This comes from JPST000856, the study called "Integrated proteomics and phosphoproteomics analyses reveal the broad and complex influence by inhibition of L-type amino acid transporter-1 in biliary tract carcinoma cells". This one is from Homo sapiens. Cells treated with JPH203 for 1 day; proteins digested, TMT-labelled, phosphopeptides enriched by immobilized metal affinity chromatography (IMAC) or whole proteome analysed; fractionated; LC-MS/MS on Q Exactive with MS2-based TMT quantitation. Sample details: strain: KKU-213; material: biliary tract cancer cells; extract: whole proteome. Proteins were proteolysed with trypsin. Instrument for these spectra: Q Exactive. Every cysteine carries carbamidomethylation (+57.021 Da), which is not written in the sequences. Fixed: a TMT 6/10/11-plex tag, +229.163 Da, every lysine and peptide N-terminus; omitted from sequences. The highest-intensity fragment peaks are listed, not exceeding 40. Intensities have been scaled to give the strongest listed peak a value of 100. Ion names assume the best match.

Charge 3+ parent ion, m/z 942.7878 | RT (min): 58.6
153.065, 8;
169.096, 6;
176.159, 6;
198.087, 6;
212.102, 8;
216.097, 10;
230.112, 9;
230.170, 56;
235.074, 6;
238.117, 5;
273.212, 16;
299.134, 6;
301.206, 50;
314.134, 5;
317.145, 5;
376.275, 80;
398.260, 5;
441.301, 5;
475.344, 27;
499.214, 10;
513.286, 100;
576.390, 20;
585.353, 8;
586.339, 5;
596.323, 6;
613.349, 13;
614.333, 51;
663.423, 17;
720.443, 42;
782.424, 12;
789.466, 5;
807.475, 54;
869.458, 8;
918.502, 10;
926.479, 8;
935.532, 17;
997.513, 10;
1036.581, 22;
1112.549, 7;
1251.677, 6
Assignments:
- y1 +K, 376.275
- y2 +V, 475.344
- y3 +T, 576.390
- y4 +S, 663.423
- y5 +G, 720.443
- y6 +S, 807.475
- y7 +Q, 935.532
- y8 +T, 1036.581
- y10 +SQ, 1251.677
- b1 +A, 301.206
- b2 +P, 398.260
- b3 +N[+0.9840], 513.286
- b4 +T, 614.333
- b6 +PA, 782.424
- b7 +S, 869.458
- b8 +G, 926.479
- b9 +A, 997.513
- b10 +N[+0.9840], 1112.549
- y6-H2O, 789.466
- y7-NH3, 918.502
- b4-H2O, 596.323
- a1, 273.212
- a4, 586.339
- internal-PA, 169.096
- internal-SQ-H2O, 198.087
- internal-QT-H2O, 212.102
- internal-SQ, 216.097
- internal-QT, 230.112
- internal-SM[+15.9949], 235.074
- internal-SQT-H2O, 299.134
- internal-PN[+0.9840]T, 314.134
- internal-SQT, 317.145
- internal-PASGAN[+0.9840], 499.214
- intact tag, 230.170
Potential peptides: {"APN[+0.9840]TPASGAN[+0.9840]GDGSM[+15.9949]SQTQSGSTVK": "98%"}
PTMs: deamidation on N3, deamidation on N10 and oxidation on M15; Monoisotopic mass: 2825.3391 Da; Error: +0.9 ppm; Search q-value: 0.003; From protein: Protease 1 (P15636); Organism: Achromobacter lyticus; Precursor neutral mass: 2825.342 Da; Order not fixed by the main ion series: P5-A6, G11-M15, S16-Q17